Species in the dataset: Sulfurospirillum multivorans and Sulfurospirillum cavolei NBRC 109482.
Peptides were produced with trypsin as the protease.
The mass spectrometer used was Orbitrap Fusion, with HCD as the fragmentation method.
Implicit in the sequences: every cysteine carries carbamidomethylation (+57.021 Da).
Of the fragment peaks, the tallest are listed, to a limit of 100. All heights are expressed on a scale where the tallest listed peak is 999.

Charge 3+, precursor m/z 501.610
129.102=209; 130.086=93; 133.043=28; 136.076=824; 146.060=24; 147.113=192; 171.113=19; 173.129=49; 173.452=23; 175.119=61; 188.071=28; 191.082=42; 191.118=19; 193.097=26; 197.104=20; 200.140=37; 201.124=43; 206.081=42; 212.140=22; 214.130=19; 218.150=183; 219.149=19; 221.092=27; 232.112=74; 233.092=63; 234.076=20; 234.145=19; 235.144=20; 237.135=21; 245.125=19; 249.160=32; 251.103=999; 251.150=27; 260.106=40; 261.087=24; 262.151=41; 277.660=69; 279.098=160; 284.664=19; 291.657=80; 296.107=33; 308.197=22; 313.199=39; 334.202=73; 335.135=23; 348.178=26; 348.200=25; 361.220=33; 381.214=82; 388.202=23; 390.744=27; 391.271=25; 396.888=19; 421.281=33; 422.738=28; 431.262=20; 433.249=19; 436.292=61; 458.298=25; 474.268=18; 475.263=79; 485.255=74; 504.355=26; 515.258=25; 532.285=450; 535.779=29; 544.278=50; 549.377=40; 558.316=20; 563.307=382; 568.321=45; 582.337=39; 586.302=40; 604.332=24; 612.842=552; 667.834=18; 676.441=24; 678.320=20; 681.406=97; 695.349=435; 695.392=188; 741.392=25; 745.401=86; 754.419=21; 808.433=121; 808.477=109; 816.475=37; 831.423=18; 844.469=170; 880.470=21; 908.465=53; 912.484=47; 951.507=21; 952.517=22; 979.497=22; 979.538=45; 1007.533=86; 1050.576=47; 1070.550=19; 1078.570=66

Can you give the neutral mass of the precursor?
The expression (m/z − 1.00728) × 3 evaluates to 1501.808 Da.

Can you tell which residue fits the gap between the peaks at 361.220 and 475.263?
The gap equals 114.043 and corresponds to asparagine (N), which has a residue mass of 114.043.

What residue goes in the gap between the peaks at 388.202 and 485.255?
Gap: 97.053 | Match: proline (P) | Residue mass: 97.053

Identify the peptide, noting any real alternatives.
CVKPPLLYGNVSR
Reliability: confident

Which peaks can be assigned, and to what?
y1 = 175.119 | y2 = 262.151 | y3 = 361.220 | y4 = 475.263 | y5 = 532.285 | y6 = 695.349 | y6++ = 348.178 | y7 = 808.433 | y10++ = 558.316 | b2 = 260.106 | b3 = 388.202 | b4 = 485.255 | b5++ = 291.657 | b6 = 695.392 | b6++ = 348.200 | b7 = 808.477 | y2-NH3 = 245.125 | y5-NH3 = 515.258 | y6-NH3 = 678.320 | a1 = 133.043 | a2 = 232.112 | int PPL = 308.197 | int YGN = 335.135 | int PPLL = 421.281 | int KPPL = 436.292 | imm. Y = 136.076

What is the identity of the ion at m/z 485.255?
The annotation at m/z 485.255 is b4, which stands for the first 4 residues (CVKP), charge 1+.

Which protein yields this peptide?
5-methyltetrahydropteroyltriglutamate--homocysteine S-methyltransferase (metE, A0AA86AMS5, Sulfurospirillum multivorans), residues 496 to 508.